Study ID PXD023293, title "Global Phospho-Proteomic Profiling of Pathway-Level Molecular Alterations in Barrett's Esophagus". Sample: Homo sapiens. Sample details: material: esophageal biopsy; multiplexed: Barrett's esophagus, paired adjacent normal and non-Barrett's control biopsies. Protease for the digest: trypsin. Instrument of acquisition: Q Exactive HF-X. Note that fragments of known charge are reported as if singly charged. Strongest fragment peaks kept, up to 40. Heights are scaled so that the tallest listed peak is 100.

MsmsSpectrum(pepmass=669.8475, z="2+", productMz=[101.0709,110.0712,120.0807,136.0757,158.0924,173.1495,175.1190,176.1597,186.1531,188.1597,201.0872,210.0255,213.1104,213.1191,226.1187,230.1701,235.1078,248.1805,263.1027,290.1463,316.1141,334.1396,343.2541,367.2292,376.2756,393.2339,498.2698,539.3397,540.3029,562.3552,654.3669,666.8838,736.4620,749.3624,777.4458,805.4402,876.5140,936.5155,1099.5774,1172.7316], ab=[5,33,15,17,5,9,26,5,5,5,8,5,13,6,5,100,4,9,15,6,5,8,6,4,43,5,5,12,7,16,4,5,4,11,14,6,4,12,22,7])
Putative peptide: FDAEVSQWK(tmt)
Confidence: 0.99
Also possible: none found
Theoretical neutral mass: 1337.6819 Da; Precursor error: -1.1 ppm; Share of listed intensity explained: 46%; Bond coverage: 6 of 8; Order taken from the database: F1-D2, S6-Q7
Fragment annotation: 101.0709 -> imm. Q | 120.0807 -> imm. F | 230.1701 -> whole tag | 235.1078 -> a2 | 263.1027 -> b2 | 316.1141 -> internal-DAE | 334.1396 -> b3 | 376.2756 -> y1 | 562.3552 -> y2 | 777.4458 -> y4 | 876.5140 -> y5